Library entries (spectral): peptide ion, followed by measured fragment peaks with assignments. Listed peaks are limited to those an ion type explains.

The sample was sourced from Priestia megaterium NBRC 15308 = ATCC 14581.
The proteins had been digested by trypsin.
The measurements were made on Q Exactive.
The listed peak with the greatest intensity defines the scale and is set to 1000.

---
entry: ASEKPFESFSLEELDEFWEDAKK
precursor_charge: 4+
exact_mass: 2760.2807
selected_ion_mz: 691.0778
msms:
  275.208: 231  # y2
  312.156: 120  # int. SLE-H2O
  330.168: 125  # int. SLE
  340.150: 141  # int. ELD-H2O
  345.176: 156  # int. SEK
  346.244: 475  # y3
  358.161: 190  # int. ELD
  372.178: 275  # int. LEE
  374.170: 536  # int. PFE
  392.143: 160  # int. DEF
  431.156: 203  # int. WED
  459.211: 204  # int. SLEE
  461.206: 215  # int. PFES
  461.272: 487  # y4
  502.193: 112  # int. WEDA
  502.264: 119  # int. EKPF
  517.749: 171  # y8-H2O²⁺
  572.302: 196  # y5-H2O
  584.271: 96  # y9²⁺
  590.317: 518  # y5
  771.362: 58  # b7-H2O
  776.392: 1000  # y6
  789.379: 256  # b7
  858.400: 214  # b8-H2O
  876.407: 418  # b8
  923.457: 850  # y7
  1052.507: 451  # y8
  1149.536: 106  # y9-H2O
  1167.529: 893  # y9
  1280.608: 348  # y10
  1391.630: 129  # y11-H2O
  1409.650: 251  # y11
  1520.681: 200  # y12-H2O
  1538.720: 61  # y12
Reliability: 0.99

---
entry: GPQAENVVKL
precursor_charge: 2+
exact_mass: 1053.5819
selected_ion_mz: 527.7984
msms:
  84.045: 656  # E-H2O immonium
  84.081: 954  # K-NH3 immonium
  86.097: 1000  # L/I immonium
  87.056: 35  # N immonium
  101.071: 997  # Q immonium
  101.108: 26  # K immonium
  102.055: 67  # E immonium
  127.087: 956  # a2
  132.102: 32  # y1
  137.071: 50  # b2-H2O
  155.081: 482  # b2
  242.185: 35  # y2-H2O
  243.169: 170  # y2-NH3
  260.197: 628  # y2
  283.141: 119  # b3
  297.155: 64  # int. PQA
  313.186: 57  # int. NVV
  315.129: 59  # int. AEN
  325.149: 37  # int. ENV-H2O
  326.183: 28  # a4
  337.150: 35  # b4-NH3
  343.161: 50  # int. ENV
  354.177: 36  # b4
  359.265: 90  # y3
  414.197: 131  # int. AENV
  772.452: 31  # y7
Reliability: 0.99